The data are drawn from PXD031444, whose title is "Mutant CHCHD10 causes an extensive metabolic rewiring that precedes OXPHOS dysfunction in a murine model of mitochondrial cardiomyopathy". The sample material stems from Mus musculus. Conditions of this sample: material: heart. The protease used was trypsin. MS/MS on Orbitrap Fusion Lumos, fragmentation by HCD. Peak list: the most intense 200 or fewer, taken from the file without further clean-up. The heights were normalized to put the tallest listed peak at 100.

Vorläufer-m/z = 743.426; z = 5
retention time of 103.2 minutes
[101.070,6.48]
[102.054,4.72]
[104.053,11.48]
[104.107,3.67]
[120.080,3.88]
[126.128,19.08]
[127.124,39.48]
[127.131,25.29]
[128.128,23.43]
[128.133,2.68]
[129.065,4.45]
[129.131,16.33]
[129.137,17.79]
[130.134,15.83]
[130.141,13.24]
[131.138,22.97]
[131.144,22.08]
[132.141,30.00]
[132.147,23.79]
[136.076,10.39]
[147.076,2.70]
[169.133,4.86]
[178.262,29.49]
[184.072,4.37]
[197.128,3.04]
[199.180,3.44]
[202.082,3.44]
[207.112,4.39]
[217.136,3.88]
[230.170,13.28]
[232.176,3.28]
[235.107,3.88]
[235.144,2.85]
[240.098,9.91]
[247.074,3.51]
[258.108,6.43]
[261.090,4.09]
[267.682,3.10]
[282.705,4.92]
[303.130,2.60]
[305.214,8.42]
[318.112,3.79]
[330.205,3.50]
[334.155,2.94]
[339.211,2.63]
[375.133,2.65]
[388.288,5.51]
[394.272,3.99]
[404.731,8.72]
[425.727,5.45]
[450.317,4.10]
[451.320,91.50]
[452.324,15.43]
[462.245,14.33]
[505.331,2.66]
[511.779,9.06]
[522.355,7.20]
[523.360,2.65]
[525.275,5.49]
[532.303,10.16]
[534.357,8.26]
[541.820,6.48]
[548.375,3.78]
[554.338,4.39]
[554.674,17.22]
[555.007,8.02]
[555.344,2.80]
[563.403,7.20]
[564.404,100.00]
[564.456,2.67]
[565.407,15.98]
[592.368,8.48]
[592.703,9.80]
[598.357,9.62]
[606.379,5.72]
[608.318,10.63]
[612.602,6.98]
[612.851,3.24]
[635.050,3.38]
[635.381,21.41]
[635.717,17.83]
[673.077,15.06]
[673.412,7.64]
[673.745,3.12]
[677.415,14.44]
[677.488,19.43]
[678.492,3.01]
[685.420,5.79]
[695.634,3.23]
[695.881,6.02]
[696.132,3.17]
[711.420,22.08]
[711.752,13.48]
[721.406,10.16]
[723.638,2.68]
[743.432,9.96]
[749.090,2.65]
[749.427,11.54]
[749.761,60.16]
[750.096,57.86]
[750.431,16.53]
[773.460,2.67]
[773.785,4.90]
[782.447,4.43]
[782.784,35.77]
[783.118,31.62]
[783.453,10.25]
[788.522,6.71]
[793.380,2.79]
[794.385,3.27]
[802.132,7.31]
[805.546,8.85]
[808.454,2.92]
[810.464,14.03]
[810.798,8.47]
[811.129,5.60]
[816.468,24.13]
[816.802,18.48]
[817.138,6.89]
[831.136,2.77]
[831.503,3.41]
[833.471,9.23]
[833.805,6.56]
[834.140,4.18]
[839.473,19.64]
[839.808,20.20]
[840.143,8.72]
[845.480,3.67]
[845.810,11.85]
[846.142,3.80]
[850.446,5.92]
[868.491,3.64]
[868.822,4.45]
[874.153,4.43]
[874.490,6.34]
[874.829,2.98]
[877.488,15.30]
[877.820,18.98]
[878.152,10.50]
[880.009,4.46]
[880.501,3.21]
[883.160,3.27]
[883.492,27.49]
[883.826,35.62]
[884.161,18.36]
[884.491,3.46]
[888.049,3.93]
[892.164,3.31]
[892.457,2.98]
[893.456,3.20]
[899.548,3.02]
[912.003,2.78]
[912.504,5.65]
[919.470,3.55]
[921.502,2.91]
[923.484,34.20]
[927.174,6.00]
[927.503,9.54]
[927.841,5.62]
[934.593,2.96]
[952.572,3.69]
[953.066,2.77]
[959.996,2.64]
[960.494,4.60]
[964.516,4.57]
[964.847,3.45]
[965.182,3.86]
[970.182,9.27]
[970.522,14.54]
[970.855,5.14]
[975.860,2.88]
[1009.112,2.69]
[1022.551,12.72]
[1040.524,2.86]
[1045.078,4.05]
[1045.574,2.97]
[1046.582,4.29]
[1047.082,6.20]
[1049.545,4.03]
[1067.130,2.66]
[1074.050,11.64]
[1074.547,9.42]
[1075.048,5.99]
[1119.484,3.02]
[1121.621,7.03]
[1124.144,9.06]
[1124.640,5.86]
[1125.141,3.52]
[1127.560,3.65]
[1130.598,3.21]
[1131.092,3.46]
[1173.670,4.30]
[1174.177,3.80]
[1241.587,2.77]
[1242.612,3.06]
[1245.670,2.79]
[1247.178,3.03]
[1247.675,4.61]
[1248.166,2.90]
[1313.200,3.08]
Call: (+304.21)-EK(+304.21)SEFK(+304.21)LELDDVTSNMEQIIK(+304.21)
Probability: 99%
Modifications: a TMTpro tag on the N-terminus, a TMTpro tag on K2, a TMTpro tag on K6 and a TMTpro tag on K21
Calculated mass: 3712.0751 Da
Intensity explained: 62%
Measured neutral mass: 3712.094 Da
Annotation: imm. Q at 101.070, imm. E at 102.054, imm. M at 104.053, imm. F at 120.080, reporter at 126.128, reporter at 127.124, reporter at 127.131, reporter at 128.128, reporter at 128.133, reporter at 129.131, reporter at 129.137, reporter at 130.134, reporter at 130.141, reporter at 131.138, reporter at 131.144, reporter at 132.141, reporter at 132.147, SN-H2O internal at 184.072, SN internal at 202.082, EQ-H2O internal at 240.098, EQ internal at 258.108, ME internal at 261.090, y2^2 at 282.705, TSN internal at 303.130, whole tag at 305.214, NME internal at 375.133, y1 at 451.320, y1 isotope at 452.324, b4^2 at 541.820, b6^3 at 554.674, b6^3 isotope at 555.007, b6^3 2nd isotope at 555.344, y2 at 564.404, y2 isotope at 565.407, b7^3 at 592.368, b7^3 isotope at 592.703, b8^3 at 635.381, b8^3 isotope at 635.717, b9^3 at 673.077, b9^3 isotope at 673.412, b9^3 2nd isotope at 673.745, y3 at 677.488, y3 isotope at 678.492, b10^3 at 711.420, b10^3 isotope at 711.752, b11^3 at 749.761, b11^3 isotope at 750.096, b11^3 2nd isotope at 750.431, b12^3 at 782.784, b12^3 isotope at 783.118, b12^3 2nd isotope at 783.453, y4-NH3 at 788.522, y4 at 805.546, b13^3 at 816.468, b13^3 isotope at 816.802, b13^3 2nd isotope at 817.138, b6^2 at 831.503, b14^3 at 845.480, b15^3 at 883.492, b15^3 isotope at 883.826, b15^3 2nd isotope at 884.161, b15^3 3rd isotope at 884.491, b7^2 at 888.049, b16^3 at 927.174, b16^3 isotope at 927.503, b16^3 2nd isotope at 927.841, y5 at 934.593, b8^2 at 952.572, b8^2 isotope at 953.066, b17^3 at 970.182, b17^3 isotope at 970.522, b17^3 2nd isotope at 970.855, b9^2 at 1009.112, b11^2 at 1124.144, b11^2 isotope at 1124.640, b11^2 2nd isotope at 1125.141, b12^2 at 1173.670, b12^2 isotope at 1174.177